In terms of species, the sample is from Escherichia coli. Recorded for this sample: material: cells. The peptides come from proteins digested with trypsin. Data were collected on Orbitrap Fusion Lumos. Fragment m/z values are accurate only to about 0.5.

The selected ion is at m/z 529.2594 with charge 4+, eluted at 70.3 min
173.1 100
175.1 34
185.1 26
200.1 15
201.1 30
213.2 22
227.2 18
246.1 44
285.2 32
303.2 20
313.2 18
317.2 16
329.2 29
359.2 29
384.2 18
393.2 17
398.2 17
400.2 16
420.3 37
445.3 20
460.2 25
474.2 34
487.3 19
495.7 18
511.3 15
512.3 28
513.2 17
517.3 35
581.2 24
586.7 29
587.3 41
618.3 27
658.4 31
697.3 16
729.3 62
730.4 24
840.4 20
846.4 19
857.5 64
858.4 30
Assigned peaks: 175.1 = y1 +R | 246.1 = y2 +A | 393.2 = y3 +M[+15.9949] | 581.2 = y5 +GM | 445.3 = b7²⁺ | 495.7 = b8²⁺ +T | 512.3 = b13³⁺
Candidate peptides:
1) KFQYGQHTVTLETGMM[+15.9949]AR [about even, 60%]
2) KFQYGQHTVTLETGM[+15.9949]MAR [less likely, 30%]
Too few site-determining ions to place the modification firmly.